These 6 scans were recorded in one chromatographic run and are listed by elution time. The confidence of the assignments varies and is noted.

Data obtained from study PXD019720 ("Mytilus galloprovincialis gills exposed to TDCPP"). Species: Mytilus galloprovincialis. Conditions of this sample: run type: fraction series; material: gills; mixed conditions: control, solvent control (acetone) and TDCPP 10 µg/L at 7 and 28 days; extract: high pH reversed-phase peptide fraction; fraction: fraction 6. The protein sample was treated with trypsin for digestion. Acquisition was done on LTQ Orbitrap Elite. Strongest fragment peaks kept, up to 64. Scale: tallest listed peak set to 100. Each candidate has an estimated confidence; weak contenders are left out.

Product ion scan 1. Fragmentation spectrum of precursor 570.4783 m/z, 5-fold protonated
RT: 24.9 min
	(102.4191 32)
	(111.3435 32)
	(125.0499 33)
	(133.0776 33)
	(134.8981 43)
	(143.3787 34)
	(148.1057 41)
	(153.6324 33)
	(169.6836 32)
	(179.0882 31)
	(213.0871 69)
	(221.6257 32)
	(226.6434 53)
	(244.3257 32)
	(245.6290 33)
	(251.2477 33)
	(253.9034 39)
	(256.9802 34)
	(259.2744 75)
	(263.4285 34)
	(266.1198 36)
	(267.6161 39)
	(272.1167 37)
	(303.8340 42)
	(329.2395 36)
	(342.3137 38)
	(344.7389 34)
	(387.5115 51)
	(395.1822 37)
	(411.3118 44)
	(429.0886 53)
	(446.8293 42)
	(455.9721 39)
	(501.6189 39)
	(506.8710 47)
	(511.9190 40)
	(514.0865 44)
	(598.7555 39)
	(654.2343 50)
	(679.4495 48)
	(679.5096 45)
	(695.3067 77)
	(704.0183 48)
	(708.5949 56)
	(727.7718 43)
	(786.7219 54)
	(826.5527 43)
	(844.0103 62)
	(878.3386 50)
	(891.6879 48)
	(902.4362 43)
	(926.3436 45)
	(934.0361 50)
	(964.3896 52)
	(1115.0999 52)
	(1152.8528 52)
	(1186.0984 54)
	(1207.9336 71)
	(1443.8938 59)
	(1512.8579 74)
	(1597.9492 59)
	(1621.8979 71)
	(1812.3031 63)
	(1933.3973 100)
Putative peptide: unassigned
Observed mass: 2847.355 Da

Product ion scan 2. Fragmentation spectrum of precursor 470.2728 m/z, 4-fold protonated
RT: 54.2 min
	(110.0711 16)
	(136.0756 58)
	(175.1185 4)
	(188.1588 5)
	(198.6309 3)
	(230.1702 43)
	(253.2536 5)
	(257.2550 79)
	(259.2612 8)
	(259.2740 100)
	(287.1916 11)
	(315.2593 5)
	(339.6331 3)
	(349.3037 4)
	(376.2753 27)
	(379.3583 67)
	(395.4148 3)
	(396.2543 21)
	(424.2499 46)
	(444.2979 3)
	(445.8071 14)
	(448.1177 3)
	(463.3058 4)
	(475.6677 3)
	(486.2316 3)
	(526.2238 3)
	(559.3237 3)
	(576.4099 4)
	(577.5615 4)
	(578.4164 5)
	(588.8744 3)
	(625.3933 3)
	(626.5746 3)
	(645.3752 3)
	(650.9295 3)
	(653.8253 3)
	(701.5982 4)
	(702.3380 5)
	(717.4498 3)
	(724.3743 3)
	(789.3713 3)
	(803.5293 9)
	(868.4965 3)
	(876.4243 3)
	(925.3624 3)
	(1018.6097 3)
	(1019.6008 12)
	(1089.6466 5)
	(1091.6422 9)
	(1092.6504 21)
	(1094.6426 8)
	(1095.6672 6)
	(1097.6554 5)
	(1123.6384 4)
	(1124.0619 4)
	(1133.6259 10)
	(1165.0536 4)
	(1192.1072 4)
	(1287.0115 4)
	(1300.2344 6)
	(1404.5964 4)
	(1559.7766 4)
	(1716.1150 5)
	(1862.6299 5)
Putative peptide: (+229.16)-GHYDSENIK(+229.16)K(+229.16)
Reliability: 70%
Not ruled out: -
Observed mass: 1877.062 Da
Peak annotations:
	(110.0711 16) (imm. H)
	(136.0756 58) (imm. Y)
	(175.1185 4) (n/a)
	(188.1588 5) (n/a)
	(198.6309 3) (n/a)
	(230.1702 43) (intact tag)
	(253.2536 5) (n/a)
	(257.2550 79) (n/a)
	(259.2612 8) (n/a)
	(259.2740 100) (n/a)
	(287.1916 11) (b1)
	(315.2593 5) (n/a)
	(339.6331 3) (n/a)
	(349.3037 4) (n/a)
	(376.2753 27) (y1)
	(379.3583 67) (n/a)
	(395.4148 3) (n/a)
	(396.2543 21) (a2)
	(424.2499 46) (b2)
	(444.2979 3) (n/a)
	(445.8071 14) (n/a)
	(448.1177 3) (n/a)
	(463.3058 4) (n/a)
	(475.6677 3) (n/a)
	(486.2316 3) (n/a)
	(526.2238 3) (n/a)
	(559.3237 3) (a3)
	(576.4099 4) (n/a)
	(577.5615 4) (n/a)
	(578.4164 5) (n/a)
	(588.8744 3) (y6 2+)
	(625.3933 3) (n/a)
	(626.5746 3) (n/a)
	(645.3752 3) (n/a)
	(650.9295 3) (n/a)
	(653.8253 3) (n/a)
	(701.5982 4) (n/a)
	(702.3380 5) (b4)
	(717.4498 3) (n/a)
	(724.3743 3) (n/a)
	(789.3713 3) (b5)
	(803.5293 9) (n/a)
	(868.4965 3) (n/a)
	(876.4243 3) (n/a)
	(925.3624 3) (n/a)
	(1018.6097 3) (n/a)
	(1019.6008 12) (n/a)
	(1089.6466 5) (n/a)
	(1091.6422 9) (n/a)
	(1092.6504 21) (n/a)
	(1094.6426 8) (n/a)
	(1095.6672 6) (n/a)
	(1097.6554 5) (n/a)
	(1123.6384 4) (n/a)
	(1124.0619 4) (n/a)
	(1133.6259 10) (n/a)
	(1165.0536 4) (n/a)
	(1192.1072 4) (n/a)
	(1287.0115 4) (n/a)
	(1300.2344 6) (n/a)
	(1404.5964 4) (n/a)
	(1559.7766 4) (n/a)
	(1716.1150 5) (n/a)
	(1862.6299 5) (n/a)

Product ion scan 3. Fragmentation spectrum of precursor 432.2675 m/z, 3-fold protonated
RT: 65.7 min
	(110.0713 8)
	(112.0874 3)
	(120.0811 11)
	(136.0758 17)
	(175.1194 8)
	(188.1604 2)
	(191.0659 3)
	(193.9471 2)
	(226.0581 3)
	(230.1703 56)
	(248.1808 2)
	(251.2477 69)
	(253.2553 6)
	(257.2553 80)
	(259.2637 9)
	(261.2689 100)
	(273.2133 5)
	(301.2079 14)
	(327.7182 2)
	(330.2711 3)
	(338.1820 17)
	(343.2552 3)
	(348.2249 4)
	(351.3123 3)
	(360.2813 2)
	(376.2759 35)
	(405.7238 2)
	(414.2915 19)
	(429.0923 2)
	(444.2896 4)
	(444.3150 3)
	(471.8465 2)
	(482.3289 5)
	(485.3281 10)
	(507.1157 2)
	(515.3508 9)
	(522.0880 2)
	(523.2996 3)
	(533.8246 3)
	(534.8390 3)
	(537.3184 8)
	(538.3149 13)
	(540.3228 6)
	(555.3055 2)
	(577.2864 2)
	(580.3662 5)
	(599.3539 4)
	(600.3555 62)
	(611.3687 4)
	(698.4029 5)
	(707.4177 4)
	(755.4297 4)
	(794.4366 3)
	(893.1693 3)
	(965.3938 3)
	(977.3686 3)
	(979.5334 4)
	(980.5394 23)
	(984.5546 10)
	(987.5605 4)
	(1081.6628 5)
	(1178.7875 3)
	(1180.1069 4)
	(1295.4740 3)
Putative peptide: (+229.16)-ALADYRK(+229.16)
Reliability: 50%
Not ruled out: -
Observed mass: 1293.781 Da
Peak annotations:
	(110.0713 8) (n/a)
	(112.0874 3) (imm. R-NH3)
	(120.0811 11) (n/a)
	(136.0758 17) (imm. Y)
	(175.1194 8) (n/a)
	(188.1604 2) (n/a)
	(191.0659 3) (n/a)
	(193.9471 2) (n/a)
	(226.0581 3) (n/a)
	(230.1703 56) (intact tag)
	(248.1808 2) (n/a)
	(251.2477 69) (n/a)
	(253.2553 6) (n/a)
	(257.2553 80) (n/a)
	(259.2637 9) (n/a)
	(261.2689 100) (n/a)
	(273.2133 5) (a1)
	(301.2079 14) (b1)
	(327.7182 2) (n/a)
	(330.2711 3) (n/a)
	(338.1820 17) (n/a)
	(343.2552 3) (n/a)
	(348.2249 4) (y3 2+)
	(351.3123 3) (n/a)
	(360.2813 2) (n/a)
	(376.2759 35) (y1)
	(405.7238 2) (n/a)
	(414.2915 19) (b2)
	(429.0923 2) (n/a)
	(444.2896 4) (n/a)
	(444.3150 3) (n/a)
	(471.8465 2) (n/a)
	(482.3289 5) (n/a)
	(485.3281 10) (b3)
	(507.1157 2) (n/a)
	(515.3508 9) (y2-NH3)
	(522.0880 2) (n/a)
	(523.2996 3) (n/a)
	(533.8246 3) (n/a)
	(534.8390 3) (n/a)
	(537.3184 8) (n/a)
	(538.3149 13) (n/a)
	(540.3228 6) (n/a)
	(555.3055 2) (n/a)
	(577.2864 2) (n/a)
	(580.3662 5) (n/a)
	(599.3539 4) (n/a)
	(600.3555 62) (b4)
	(611.3687 4) (n/a)
	(698.4029 5) (n/a)
	(707.4177 4) (n/a)
	(755.4297 4) (n/a)
	(794.4366 3) (n/a)
	(893.1693 3) (n/a)
	(965.3938 3) (n/a)
	(977.3686 3) (n/a)
	(979.5334 4) (n/a)
	(980.5394 23) (n/a)
	(984.5546 10) (n/a)
	(987.5605 4) (n/a)
	(1081.6628 5) (n/a)
	(1178.7875 3) (n/a)
	(1180.1069 4) (n/a)
	(1295.4740 3) (n/a)

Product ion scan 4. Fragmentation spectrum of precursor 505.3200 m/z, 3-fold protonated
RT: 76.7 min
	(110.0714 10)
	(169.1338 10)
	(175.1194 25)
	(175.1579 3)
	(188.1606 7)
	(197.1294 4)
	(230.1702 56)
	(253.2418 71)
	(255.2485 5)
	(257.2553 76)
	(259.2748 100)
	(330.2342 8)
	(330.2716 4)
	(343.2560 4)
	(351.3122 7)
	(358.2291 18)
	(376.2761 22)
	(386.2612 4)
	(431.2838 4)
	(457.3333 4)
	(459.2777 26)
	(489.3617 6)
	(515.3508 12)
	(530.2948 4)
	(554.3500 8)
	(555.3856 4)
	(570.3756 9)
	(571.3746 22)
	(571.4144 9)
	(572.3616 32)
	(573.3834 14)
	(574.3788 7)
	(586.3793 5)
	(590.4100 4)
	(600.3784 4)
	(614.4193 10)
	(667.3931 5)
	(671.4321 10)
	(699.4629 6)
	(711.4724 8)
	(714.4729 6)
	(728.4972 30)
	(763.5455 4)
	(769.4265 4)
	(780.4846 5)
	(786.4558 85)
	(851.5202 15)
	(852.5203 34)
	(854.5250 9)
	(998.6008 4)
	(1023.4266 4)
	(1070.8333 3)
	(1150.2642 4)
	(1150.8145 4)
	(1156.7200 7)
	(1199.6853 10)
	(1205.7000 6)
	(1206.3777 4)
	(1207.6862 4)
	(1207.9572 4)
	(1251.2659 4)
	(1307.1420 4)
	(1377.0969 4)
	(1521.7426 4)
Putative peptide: (+229.16)-QTLVDPVK(+229.16)R
Reliability: 90%
Not ruled out: -
PTMs: a TMT 6/10/11-plex tag on the N-terminus and a TMT 6/10/11-plex tag on K8 | Elemental formula: C62[13C]8H122N16[15N]2O18 | Mass error: -0.8 ppm | Observed mass: 1512.938 Da
Peak annotations:
	(110.0714 10) (n/a)
	(169.1338 10) (n/a)
	(175.1194 25) (y1)
	(175.1579 3) (n/a)
	(188.1606 7) (n/a)
	(197.1294 4) (n/a)
	(230.1702 56) (intact tag)
	(253.2418 71) (n/a)
	(255.2485 5) (n/a)
	(257.2553 76) (n/a)
	(259.2748 100) (n/a)
	(330.2342 8) (a1)
	(330.2716 4) (n/a)
	(343.2560 4) (n/a)
	(351.3122 7) (n/a)
	(358.2291 18) (b1)
	(376.2761 22) (n/a)
	(386.2612 4) (n/a)
	(431.2838 4) (a2)
	(457.3333 4) (n/a)
	(459.2777 26) (b2)
	(489.3617 6) (n/a)
	(515.3508 12) (y2-NH3)
	(530.2948 4) (n/a)
	(554.3500 8) (b3-H2O)
	(555.3856 4) (n/a)
	(570.3756 9) (n/a)
	(571.3746 22) (n/a)
	(571.4144 9) (n/a)
	(572.3616 32) (b3)
	(573.3834 14) (n/a)
	(574.3788 7) (n/a)
	(586.3793 5) (n/a)
	(590.4100 4) (n/a)
	(600.3784 4) (n/a)
	(614.4193 10) (y3-NH3)
	(667.3931 5) (n/a)
	(671.4321 10) (b4)
	(699.4629 6) (n/a)
	(711.4724 8) (y4-NH3)
	(714.4729 6) (n/a)
	(728.4972 30) (y4)
	(763.5455 4) (n/a)
	(769.4265 4) (b5-NH3)
	(780.4846 5) (n/a)
	(786.4558 85) (b5)
	(851.5202 15) (n/a)
	(852.5203 34) (n/a)
	(854.5250 9) (n/a)
	(998.6008 4) (n/a)
	(1023.4266 4) (n/a)
	(1070.8333 3) (n/a)
	(1150.2642 4) (n/a)
	(1150.8145 4) (n/a)
	(1156.7200 7) (y8)
	(1199.6853 10) (n/a)
	(1205.7000 6) (n/a)
	(1206.3777 4) (n/a)
	(1207.6862 4) (n/a)
	(1207.9572 4) (n/a)
	(1251.2659 4) (n/a)
	(1307.1420 4) (n/a)
	(1377.0969 4) (n/a)
	(1521.7426 4) (n/a)

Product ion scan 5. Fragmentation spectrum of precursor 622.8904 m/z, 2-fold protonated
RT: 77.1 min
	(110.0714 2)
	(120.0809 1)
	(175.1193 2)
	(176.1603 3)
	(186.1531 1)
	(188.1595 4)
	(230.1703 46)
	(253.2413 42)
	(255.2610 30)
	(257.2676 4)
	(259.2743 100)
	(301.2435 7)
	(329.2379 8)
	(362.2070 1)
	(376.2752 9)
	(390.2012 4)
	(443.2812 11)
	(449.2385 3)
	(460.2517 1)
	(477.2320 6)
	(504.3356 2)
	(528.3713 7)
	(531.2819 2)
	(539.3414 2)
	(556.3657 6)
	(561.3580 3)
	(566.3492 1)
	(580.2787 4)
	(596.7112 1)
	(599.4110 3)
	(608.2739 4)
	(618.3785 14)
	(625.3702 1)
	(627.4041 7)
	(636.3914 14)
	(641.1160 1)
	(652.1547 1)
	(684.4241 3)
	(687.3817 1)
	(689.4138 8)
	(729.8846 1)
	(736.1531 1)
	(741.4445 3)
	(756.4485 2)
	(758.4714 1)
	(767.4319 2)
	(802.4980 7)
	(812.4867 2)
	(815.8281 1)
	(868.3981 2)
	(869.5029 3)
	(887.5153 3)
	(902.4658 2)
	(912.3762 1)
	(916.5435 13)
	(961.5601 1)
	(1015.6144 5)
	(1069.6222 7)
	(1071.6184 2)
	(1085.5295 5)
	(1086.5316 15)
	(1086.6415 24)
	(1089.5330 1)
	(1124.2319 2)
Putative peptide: none found
Observed mass: 1243.766 Da

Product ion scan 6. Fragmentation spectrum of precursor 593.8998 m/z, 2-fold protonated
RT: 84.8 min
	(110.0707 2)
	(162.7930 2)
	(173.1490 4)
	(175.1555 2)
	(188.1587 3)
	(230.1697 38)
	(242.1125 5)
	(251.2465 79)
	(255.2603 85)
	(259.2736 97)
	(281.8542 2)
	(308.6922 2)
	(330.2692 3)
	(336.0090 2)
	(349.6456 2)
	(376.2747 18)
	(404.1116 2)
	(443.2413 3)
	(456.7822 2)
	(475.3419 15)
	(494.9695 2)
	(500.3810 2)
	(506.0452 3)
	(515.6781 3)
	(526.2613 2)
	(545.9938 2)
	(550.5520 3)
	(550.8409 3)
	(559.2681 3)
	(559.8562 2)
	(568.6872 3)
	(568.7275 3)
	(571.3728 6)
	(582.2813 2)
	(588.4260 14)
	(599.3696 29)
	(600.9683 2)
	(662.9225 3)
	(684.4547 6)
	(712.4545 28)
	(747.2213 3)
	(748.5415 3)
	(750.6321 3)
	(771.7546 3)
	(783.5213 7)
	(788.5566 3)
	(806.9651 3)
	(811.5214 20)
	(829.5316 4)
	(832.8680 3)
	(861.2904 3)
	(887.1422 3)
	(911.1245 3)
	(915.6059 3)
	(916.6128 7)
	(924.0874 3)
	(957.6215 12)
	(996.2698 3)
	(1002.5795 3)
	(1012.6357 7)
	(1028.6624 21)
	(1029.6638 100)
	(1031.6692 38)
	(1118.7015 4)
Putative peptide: not identified
Observed mass: 1185.785 Da